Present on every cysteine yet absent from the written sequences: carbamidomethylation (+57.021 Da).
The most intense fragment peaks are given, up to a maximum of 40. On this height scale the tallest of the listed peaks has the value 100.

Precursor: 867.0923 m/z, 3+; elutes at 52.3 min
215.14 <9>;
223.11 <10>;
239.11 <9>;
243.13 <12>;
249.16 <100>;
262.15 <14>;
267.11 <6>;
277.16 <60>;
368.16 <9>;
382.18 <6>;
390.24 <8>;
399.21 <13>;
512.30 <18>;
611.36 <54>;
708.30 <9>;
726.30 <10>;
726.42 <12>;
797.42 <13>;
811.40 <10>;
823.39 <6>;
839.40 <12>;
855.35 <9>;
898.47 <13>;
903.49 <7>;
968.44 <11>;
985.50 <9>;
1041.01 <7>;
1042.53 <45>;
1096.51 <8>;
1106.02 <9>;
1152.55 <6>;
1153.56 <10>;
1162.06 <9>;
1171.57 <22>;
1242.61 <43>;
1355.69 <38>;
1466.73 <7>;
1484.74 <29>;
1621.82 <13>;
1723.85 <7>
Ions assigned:
| m/z | ion |
|---|---|
| 249.16 | a2+ |
| 277.16 | b2+ |
| 611.36 | y5+ |
| 1042.53 | y10+ |
| 1242.61 | y12+ |
| 1355.69 | y13+ |
| 1484.74 | y14+ |
| 1171.57 | y11+ |
| 512.30 | y4+ |
| 262.15 | y2+ |
| 399.21 | y3+ |
| 898.47 | y8+ |
| 797.42 | y7+ |
| 243.13 | int. LE |
| 1153.56 | y11-H2O+ |
| 811.40 | y15++ |
| 239.11 | int. TH |
| 985.50 | y9+ |
| 215.14 | int. LE-CO |
| 368.16 | int. ETH |
| 1162.06 | y22++ |
| 1096.51 | y21-H2O++ |
| 390.24 | b3+ |
| 1041.01 | y20++ |
| 1466.73 | y14-H2O+ |
| 382.18 | y3-NH3+ |
| 267.11 | int. HE |
Hits:
1. YLLEGTAETHELAEGSTADVLHSR, probability 99%
Mods: none
Chemical formula: C111H175N31O41
Calculated monoisotopic mass: 2598.2562 Da
Share of listed intensity explained: 83%
Bond coverage: 16 of 23
Measured neutral mass: 2598.255 Da
Residues whose order the peaks leave open: Y1-L2, G5-T9, A18-D19, S23-R24

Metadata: The sample was prepared from Homo sapiens. Conditions of this sample: material: cells (anti-HA immunoprecipitate); genotype: empty vector; treatment: KRAS G12V expression; medium: DMEM high glucose with 10% FBS; extract: anti-HA pull-down, on-bead tryptic digest. The proteins were cleaved with trypsin. Fragment spectra were generated by HCD and measured on Q Exactive.